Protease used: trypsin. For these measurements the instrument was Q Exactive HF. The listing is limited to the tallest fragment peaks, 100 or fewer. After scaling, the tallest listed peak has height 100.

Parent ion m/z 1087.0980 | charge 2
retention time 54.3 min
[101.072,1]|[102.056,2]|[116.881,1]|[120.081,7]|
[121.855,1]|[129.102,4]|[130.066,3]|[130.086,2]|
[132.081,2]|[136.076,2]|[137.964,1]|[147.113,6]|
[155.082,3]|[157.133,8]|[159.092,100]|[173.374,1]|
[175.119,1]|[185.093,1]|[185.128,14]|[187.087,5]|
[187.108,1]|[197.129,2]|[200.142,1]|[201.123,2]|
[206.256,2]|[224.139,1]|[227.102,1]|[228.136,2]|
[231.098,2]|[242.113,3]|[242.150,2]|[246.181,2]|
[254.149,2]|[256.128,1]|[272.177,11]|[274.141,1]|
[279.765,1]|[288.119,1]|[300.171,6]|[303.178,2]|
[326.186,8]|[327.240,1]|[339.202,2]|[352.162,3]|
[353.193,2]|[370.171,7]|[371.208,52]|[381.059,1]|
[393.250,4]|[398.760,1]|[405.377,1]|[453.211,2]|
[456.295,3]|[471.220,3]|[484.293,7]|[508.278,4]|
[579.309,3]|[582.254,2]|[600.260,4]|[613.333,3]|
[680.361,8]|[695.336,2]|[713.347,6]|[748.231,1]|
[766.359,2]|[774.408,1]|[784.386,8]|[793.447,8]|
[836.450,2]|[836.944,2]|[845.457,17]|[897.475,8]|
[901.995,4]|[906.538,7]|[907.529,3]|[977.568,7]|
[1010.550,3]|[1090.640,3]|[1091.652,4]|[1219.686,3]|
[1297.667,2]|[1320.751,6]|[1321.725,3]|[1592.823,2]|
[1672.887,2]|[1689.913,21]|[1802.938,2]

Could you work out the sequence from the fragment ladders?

For the precursor at m/z 1087.0980 in charge state 2+, the neutral mass is 2172.181 Da.

y-ion series, C-terminus onward, starting at 19.018 (water plus a proton):
y1 147.113: +128.095 = K
y2 246.181: +99.068 = V
y3 393.250: +147.069 = F
y4 508.278: +115.028 = D
y5 579.309: +71.031 = A
y6 680.361: +101.052 = T
y7 793.447: +113.086 = L/I
y8 906.538: +113.091 = L/I
y9 977.568: +71.030 = A
y10 1090.640: +113.072 = L/I
y11 1219.686: +129.046 = E
y12 1320.751: +101.065 = T
y? 1689.913: +369.162 = residues not identified by this step
Gap from the last y ion to MH+: 483.28 = residues not identified by this step

b ions read from the N-terminal end; the starting point is a proton (1.007):
b2 185.128: +184.121 = a gap, perhaps A + L/I
b3 371.208: +186.080 = W
b4 484.293: +113.085 = L/I

That gives (184.121 Da)WL(369.162 Da)TELALLTADFVK; these steps do not settle the rest. Mass does not tell L from I, so L stands for either.

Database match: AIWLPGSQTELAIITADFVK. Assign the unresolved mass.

184.121 Da is AI, whose residues add up to 184.121.
369.162 Da is PGSQ, whose residues add up to 369.165.
Peptide mass: 2172.183 Da (calculated).

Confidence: confident
Fragment matches:
159.092	immonium W
371.208	b3+
1689.913	y16+
845.457	y16++
185.128	b2+
272.177	IW-CO internal
157.133	a2+
793.447	y7+
680.361	y6+
120.081	immonium F
484.293	b4+
370.171	PGSQ internal
977.568	y9+
906.538	y8+
147.113	y1+
1320.751	y12+
300.171	IW internal
901.995	y17++
600.260	PGSQTE internal
1091.652	y10+ isotope
129.102	y1-H2O+
393.250	y3+
508.278	y4+
1219.686	y11+
1090.640	y10+
471.220	PGSQT internal
456.295	a4+
155.082	PG internal
242.113	PGS internal
579.309	y5+
1672.887	y16-NH3+
836.944	y16-NH3++
231.098	TE internal
836.450	y16-H2O++
246.181	y2+
130.086	y1-NH3+
102.056	immonium E
353.193	b3-H2O+
288.119	TAD internal
101.072	immonium Q